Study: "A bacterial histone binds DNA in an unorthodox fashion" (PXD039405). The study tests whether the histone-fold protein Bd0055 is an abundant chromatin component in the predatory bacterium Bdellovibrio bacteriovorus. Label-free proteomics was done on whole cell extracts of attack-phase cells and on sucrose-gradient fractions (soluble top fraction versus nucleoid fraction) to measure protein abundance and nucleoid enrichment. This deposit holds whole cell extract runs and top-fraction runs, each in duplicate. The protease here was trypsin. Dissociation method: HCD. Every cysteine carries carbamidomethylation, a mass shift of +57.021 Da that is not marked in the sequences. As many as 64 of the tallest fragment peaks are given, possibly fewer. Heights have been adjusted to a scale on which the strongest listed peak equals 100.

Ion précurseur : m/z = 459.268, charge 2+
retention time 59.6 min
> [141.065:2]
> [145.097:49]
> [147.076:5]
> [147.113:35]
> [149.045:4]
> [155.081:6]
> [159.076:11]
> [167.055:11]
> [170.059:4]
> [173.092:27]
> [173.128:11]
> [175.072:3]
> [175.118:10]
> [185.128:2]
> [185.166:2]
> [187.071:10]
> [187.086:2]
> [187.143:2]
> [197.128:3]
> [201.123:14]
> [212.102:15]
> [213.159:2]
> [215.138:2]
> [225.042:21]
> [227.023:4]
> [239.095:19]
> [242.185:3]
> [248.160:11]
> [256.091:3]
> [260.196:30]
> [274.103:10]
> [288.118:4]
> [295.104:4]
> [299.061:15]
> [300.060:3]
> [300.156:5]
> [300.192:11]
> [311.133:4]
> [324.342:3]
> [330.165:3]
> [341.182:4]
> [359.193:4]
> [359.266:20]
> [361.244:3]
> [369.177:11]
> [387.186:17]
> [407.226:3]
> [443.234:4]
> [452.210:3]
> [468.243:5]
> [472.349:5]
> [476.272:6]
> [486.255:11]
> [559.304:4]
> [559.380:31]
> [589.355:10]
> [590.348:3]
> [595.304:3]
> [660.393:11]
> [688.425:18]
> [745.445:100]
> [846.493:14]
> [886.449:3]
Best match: ATGESIVLK (99%)
Chemical formula: C40H72N10O14 | Explained intensity: 67% | Backbone bonds with an ion: 8 of 8 | Order not shown by the fragments: none
Labelled peaks: 141.065 -> TG-H2O internal, 145.097 -> a2, 147.113 -> y1, 155.081 -> b2-H2O, 159.076 -> TG internal, 173.092 -> b2, 173.128 -> SI-CO internal, 185.166 -> IV-CO internal, 187.071 -> GE internal, 201.123 -> SI internal, 212.102 -> b3-H2O, 213.159 -> IV internal, 242.185 -> y2-H2O, 256.091 -> GES-H2O internal, 260.196 -> y2, 274.103 -> GES internal, 288.118 -> TGE internal, 300.192 -> SIV internal, 330.165 -> ESI internal, 359.266 -> y3, 387.186 -> GESI internal, 472.349 -> y4, 559.380 -> y5, 688.425 -> y6, 745.445 -> y7, 846.493 -> y8